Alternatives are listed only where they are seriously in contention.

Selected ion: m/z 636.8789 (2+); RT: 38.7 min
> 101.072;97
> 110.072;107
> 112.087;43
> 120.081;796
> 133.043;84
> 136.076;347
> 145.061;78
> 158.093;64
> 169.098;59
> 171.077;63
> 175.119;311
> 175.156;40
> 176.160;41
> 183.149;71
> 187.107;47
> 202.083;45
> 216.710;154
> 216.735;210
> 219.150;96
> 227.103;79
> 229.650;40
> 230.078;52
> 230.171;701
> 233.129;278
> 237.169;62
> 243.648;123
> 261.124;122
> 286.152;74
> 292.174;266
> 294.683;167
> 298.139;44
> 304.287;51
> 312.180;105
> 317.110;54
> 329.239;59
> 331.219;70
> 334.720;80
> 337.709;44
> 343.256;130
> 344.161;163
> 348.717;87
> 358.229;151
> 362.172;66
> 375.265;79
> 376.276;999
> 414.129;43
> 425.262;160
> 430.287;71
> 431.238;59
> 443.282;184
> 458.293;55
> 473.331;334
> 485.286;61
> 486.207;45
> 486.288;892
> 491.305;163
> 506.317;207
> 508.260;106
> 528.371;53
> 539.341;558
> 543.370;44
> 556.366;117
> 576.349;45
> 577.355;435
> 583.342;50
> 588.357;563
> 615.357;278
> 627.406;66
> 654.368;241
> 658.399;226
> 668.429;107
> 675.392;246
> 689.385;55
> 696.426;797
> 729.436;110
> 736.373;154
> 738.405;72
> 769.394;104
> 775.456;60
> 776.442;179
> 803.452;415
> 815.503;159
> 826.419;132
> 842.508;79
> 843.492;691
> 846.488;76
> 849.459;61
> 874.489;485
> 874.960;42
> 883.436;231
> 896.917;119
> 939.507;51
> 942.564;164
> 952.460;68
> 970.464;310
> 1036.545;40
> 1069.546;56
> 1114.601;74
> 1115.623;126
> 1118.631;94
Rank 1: (tmt)-TVLDALQQR
Estimated probability: 0.90
PTMs: a TMT 6/10/11-plex tag on the N-terminus; Elemental formula: C52[13C]4H98N15[15N]O17; Calculated mass: 1271.7400 Da; Mass error: +2.5 ppm; Cleavages seen: 7 of 8; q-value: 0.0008; Taxon: Rattus norvegicus; Stretches of unproven order: none
Annotated peaks: y1 (175.119), y3 (431.238), y5 (615.357), b1 (331.219), b2 (430.287), b3 (543.370), b4 (658.399), b5 (729.436), y1-NH3 (158.093), y2-NH3 (286.152), Q immonium (101.072), R-NH3 immonium (112.087), cleaved tag (230.171)

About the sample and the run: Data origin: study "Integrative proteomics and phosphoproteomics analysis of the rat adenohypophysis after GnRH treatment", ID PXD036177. Taxon: Rattus norvegicus. Conditions of this sample: material: adenohypophysis; multiplexed conditions: negative control and GnRH (gonadorelin) treated. Proteolysis: trypsin. Fragmentation was carried out by HCD, with Q Exactive HF as the instrument.